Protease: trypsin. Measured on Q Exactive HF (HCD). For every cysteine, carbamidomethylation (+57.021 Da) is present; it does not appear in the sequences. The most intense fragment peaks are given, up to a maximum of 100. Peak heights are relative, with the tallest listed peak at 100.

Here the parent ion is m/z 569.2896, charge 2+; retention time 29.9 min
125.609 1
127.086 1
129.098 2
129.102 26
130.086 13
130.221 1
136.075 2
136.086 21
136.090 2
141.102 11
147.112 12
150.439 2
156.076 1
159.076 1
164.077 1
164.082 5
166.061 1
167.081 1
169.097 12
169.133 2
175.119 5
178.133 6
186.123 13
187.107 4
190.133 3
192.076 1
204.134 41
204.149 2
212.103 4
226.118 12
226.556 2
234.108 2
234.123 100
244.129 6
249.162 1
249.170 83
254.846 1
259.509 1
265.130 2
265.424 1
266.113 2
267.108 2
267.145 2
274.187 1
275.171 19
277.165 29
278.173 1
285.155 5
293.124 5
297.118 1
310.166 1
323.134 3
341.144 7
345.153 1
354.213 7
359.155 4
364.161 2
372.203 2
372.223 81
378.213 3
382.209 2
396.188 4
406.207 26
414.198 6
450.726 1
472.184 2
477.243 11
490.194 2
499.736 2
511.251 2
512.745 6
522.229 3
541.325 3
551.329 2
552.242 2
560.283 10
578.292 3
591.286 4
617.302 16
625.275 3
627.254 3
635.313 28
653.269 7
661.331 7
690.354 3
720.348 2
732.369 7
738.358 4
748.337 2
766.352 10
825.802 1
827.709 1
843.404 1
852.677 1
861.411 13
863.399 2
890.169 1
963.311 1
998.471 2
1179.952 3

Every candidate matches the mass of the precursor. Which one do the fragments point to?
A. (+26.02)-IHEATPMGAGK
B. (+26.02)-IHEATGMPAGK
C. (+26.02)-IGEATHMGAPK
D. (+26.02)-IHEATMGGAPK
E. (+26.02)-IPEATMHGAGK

B fits best.

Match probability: 0.90
What each peak is:
y1-H2O	129.102
y1-NH3	130.086
PA-CO internal	141.102
y1	147.112
TG internal	159.076
PA internal	169.097
y2-H2O	186.123
y2-NH3	187.107
y2	204.134
PAG internal	226.118
a2	249.170
HE internal	267.108
y3	275.171
b2	277.165
y4-H2O	354.213
EATG internal	359.155
y4	372.223
a3	378.213
b3	406.207
b4	477.243
y10 2+	499.736
y6	560.283
b5	578.292
b6-H2O	617.302
b6	635.313
y7	661.331
y8	732.369
a7	738.358
b7-H2O	748.337
b7	766.352
y9-H2O	843.404
y9	861.411
b8	863.399
y10	998.471